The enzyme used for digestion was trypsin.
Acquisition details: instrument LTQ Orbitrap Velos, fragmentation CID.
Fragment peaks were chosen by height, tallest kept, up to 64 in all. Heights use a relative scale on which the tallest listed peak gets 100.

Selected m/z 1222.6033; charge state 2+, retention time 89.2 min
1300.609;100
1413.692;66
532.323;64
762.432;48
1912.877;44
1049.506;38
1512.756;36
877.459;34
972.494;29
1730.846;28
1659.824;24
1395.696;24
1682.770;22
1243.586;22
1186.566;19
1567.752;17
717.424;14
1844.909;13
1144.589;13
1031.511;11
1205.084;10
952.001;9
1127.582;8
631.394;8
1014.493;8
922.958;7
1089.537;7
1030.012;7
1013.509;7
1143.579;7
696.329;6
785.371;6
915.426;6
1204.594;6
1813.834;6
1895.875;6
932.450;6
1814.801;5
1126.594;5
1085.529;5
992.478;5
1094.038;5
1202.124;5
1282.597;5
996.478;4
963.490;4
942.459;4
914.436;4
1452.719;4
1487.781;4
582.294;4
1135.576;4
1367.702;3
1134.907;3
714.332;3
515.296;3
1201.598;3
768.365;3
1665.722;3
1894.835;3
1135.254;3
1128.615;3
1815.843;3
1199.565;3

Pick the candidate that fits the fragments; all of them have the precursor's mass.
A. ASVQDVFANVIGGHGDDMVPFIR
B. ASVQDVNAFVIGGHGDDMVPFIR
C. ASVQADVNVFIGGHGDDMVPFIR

B
Counting the matched b and y ions gives 27 for A, 31 for B and 24 for C.

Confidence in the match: confident
Explained peaks:
mz,ion
532.323,y4
631.394,y5
762.432,y6
877.459,y7
992.478,y8
1049.506,y9
1186.566,y10
1243.586,y11
1300.609,y12
1413.692,y13
1512.756,y14
1659.824,y15
1730.846,y16
1844.909,y17
922.958,y17++
972.494,y18++
1030.012,y19++
1094.038,y20++
1143.579,y21++
714.332,b7
785.371,b8
932.450,b9
1031.511,b10
1144.589,b11
1201.598,b12
1395.696,b14
1452.719,b15
1567.752,b16
1682.770,b17
1813.834,b18
1912.877,b19
515.296,y4-NH3
1282.597,y12-H2O
963.490,y18-H2O++
1085.529,y20-NH3++
582.294,b6-H2O
696.329,b7-H2O
768.365,b8-NH3
914.436,b9-H2O
915.426,b9-NH3
1013.509,b10-H2O
1014.493,b10-NH3
1126.594,b11-H2O
1127.582,b11-NH3
1665.722,b17-NH3
1895.875,b19-NH3
996.478,b20-H2O++
1367.702,a14